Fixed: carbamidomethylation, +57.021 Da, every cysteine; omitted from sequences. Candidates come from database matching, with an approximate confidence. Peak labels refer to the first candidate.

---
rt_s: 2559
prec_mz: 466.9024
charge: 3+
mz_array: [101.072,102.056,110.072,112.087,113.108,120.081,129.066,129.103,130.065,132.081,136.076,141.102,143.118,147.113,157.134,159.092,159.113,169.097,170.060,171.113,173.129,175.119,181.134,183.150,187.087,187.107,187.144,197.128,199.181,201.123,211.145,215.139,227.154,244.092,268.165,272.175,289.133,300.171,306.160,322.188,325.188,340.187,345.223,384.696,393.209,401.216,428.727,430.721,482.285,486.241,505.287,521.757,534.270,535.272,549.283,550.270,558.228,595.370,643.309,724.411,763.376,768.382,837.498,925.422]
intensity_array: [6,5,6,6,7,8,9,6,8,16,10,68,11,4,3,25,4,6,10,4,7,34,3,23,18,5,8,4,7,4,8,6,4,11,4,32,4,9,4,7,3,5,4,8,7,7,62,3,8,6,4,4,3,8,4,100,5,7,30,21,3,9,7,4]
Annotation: 175.119 -> y(1) +R, 401.216 -> y(3) +PE, 393.209 -> y(6)++ +PMR, 428.727 -> y(7)++ +A, 486.241 -> y(8)++ +D, 521.757 -> y(9)++ +A, 550.270 -> y(10)++ +G, 643.309 -> y(11)++ +W, 300.171 -> b(2) +LW, 768.382 -> y(6)-NH3, 384.696 -> y(6)-NH3++, 272.175 -> a(2), 101.072 -> int. GA-CO, 129.066 -> int. GA, 141.102 -> int. AP-CO, 169.097 -> int. AP, 244.092 -> int. GAD, 102.056 -> E immonium, 112.087 -> R-NH3 immonium, 159.092 -> W immonium
Leading candidate: LWGADAPMRPER, probability 99%
Formula: C61H95N19O17S
Monoisotopic mass: 1397.6874 Da
Intensity explained: 60%
Backbone bonds with an ion: 8 of 11
Protein: Phosphatidylglycerol--prolipoprotein diacylglyceryl transferase (lgt, A1B461)
Residues: 50-61
Species: Paracoccus denitrificans
Measured neutral mass: 1397.685 Da

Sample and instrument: The sample was taken from Paracoccus denitrificans PD1222. Sample conditions: strain: PD1222; material: cells; time: mid-exponential phase; extract: SDS lysate, tryptic peptides (SP3). The sample was digested using trypsin. MS used: Q Exactive.